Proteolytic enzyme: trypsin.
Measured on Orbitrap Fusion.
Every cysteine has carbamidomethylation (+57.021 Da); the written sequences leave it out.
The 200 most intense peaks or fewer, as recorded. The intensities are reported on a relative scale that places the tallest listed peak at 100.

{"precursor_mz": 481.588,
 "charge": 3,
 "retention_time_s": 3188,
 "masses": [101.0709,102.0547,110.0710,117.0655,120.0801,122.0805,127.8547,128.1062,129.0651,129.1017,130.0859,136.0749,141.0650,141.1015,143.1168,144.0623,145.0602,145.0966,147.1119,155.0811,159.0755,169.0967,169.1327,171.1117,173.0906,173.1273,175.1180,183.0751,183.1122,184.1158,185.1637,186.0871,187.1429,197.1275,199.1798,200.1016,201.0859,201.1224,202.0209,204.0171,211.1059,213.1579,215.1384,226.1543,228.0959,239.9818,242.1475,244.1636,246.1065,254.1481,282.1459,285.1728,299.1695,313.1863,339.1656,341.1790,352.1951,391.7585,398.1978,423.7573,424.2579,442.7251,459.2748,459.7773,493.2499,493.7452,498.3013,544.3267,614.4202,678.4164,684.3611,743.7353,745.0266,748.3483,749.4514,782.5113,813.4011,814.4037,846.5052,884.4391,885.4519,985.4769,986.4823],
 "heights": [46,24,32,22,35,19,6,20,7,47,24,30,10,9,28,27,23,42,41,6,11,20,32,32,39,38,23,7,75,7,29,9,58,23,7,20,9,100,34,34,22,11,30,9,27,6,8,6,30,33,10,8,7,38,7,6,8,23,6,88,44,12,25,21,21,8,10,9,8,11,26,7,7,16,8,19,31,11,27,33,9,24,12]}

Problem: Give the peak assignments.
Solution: 102.0547 E immonium, 110.0710 H immonium, 117.0655 a_2, 129.1017 y_1-H2O, 130.0859 y_1-NH3, 145.0602 b_2, 147.1119 y_1, 228.0959 b_3-H2O, 246.1065 b_3, 285.1728 y_5²⁺, 341.1790 b_4-H2O, 352.1951 internal-HTI, 398.1978 y_7-H2O²⁺, 442.7251 y_8²⁺, 493.2499 y_9²⁺, 498.3013 y_4, 684.3611 y_6, 813.4011 y_7, 814.4037 y_7 iso1, 884.4391 y_8, 985.4769 y_9, 986.4823 y_9 iso1

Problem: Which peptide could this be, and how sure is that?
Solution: SGTIVTAEDAHTIK
Assignment confidence: 99%
Not ruled out: nothing close

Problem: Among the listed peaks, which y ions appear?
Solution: y1, y4, y5, y6, y7, y8 and y9.

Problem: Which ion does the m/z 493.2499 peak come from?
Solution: The peak at m/z 493.2499 is y_9²⁺: the last 9 residues (TAEDAHTIK), charge 2+.